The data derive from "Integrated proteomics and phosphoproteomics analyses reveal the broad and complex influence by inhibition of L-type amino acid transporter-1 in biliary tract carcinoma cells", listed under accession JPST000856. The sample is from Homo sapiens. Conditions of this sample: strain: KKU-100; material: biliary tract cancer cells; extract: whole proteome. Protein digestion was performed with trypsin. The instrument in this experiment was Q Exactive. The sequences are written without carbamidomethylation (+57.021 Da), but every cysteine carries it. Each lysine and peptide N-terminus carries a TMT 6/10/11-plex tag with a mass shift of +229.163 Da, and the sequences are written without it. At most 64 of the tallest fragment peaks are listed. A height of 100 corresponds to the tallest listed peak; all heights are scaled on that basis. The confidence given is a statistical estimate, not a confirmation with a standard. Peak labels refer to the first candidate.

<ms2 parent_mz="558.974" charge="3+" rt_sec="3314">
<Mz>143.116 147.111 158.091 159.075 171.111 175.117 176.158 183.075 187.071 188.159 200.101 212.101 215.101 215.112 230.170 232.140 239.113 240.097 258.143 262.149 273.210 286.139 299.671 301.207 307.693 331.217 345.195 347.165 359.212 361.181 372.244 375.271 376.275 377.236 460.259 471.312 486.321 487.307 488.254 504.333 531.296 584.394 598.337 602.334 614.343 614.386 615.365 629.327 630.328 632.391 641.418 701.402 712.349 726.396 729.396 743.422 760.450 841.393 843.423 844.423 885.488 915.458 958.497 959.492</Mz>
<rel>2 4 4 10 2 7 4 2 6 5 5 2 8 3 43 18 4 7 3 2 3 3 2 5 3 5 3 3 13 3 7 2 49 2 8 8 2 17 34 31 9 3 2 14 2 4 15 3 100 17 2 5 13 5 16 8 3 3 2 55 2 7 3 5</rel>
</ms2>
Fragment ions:
b4	630.328
b6	844.423
y1	376.275
whole tag	230.170
b2	488.254
y2	504.333
y2-17	487.307
y3	632.391
b5	729.396
y3-17	615.365
a4	602.334
b1	359.212
int(DA-28)	159.075
a3	531.296
int(VD)	215.101
a2	460.259
y4-17	743.422
b7	915.458
int(DA)	187.071
int(AQ)	200.101
a1	331.217
a5	701.402
int(AVD)	286.139
y4	760.450
y2-18	486.321
int(AV)	171.111
int(AV-28)	143.116
Assignment: EEAAVDAQQQK, high
Chemical formula: C65[13C]8H121N17[15N]2O25
Explained intensity: 76%
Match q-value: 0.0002
Protein match: Plectin (PLEC, Q15149)